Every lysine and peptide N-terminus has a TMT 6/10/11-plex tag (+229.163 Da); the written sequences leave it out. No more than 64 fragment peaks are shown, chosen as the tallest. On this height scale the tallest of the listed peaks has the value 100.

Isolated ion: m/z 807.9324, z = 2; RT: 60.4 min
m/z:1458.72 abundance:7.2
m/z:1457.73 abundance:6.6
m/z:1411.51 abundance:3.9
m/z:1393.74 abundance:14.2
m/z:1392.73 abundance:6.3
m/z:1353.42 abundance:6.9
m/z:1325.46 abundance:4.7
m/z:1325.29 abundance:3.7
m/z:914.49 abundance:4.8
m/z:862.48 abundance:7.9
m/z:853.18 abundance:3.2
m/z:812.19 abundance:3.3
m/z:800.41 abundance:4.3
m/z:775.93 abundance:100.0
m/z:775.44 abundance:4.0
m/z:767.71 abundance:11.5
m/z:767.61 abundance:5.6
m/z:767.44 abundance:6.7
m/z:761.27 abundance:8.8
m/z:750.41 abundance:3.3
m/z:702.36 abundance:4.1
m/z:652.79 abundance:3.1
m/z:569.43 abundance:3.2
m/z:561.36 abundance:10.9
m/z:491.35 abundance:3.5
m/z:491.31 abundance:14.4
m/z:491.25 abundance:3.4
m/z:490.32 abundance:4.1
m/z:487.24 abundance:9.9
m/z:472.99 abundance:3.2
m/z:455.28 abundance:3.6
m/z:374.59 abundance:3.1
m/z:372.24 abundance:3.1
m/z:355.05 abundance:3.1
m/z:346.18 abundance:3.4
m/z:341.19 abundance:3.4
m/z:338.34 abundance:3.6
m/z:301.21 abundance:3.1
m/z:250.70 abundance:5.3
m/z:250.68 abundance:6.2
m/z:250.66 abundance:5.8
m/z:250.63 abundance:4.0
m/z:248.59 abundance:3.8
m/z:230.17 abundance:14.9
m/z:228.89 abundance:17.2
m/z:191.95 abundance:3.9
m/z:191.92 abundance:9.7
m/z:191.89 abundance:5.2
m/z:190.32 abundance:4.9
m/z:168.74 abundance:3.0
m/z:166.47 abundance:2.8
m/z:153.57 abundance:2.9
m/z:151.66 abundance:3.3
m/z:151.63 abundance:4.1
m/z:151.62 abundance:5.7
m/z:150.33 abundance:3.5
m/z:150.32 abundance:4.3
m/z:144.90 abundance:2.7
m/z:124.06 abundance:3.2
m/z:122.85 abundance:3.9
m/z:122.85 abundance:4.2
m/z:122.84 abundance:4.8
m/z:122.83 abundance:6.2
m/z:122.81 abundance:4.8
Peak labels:
* 775.93 = parent-CH4SO++
* 230.17 = whole tag
* 561.36 = y4
* 862.48 = y7
* 490.32 = y3
* 455.28 = b3-CH4SO
* 372.24 = b2
* 301.21 = b1
Putative peptide: AAM(+15.99)AYSVDAGGK
Match probability: 90%
Other contenders: n/a
Elemental formula: C64[13C]8H117N15[15N]2O22S
Calculated mass: 1613.8489 Da
Intensity explained: 33%
Backbone bonds with an ion: 5 of 11
Order not fixed by the main ion series: M3-Y5, S6-D8, G10-K12

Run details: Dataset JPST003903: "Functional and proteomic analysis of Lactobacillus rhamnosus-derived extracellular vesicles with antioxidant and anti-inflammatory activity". Organism of origin: Lacticaseibacillus rhamnosus. Digestion: trypsin. Dissociation method: HCD.